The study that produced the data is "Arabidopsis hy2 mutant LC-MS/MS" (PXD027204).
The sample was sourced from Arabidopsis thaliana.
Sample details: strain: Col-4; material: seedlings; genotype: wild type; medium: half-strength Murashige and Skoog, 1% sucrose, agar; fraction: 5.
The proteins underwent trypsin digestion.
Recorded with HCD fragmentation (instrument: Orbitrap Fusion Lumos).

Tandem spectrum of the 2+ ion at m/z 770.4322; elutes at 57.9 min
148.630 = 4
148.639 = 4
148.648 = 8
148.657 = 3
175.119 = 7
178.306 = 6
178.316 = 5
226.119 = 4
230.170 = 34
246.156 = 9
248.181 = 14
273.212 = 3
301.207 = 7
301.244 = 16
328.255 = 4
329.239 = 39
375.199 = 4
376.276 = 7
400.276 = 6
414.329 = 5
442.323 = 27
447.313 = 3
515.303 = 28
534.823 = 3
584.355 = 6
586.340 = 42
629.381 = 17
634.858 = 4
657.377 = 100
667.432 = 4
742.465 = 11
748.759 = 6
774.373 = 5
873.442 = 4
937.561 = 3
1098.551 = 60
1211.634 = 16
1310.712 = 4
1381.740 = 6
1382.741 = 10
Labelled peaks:
  175.119 y1
  230.170 tag ion
  246.156 y2
  301.244 a1
  329.239 b1
  375.199 y3
  414.329 a2
  442.323 b2
  667.432 b4
  774.373 y7
  873.442 y8
  937.561 b7
  1098.551 y10
  1211.634 y11
Rank 1: (tmt)-VIPQVGNVEEAR [0.90]
Chemical formula: C64[13C]4H115N18[15N]O21 | Share of listed intensity explained: 42% | Backbone bonds with an ion: 8 of 11 | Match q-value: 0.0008 | Neutral mass: 1538.850 Da | Stretches of unproven order: P3-Q4, G6-N7, V8-E9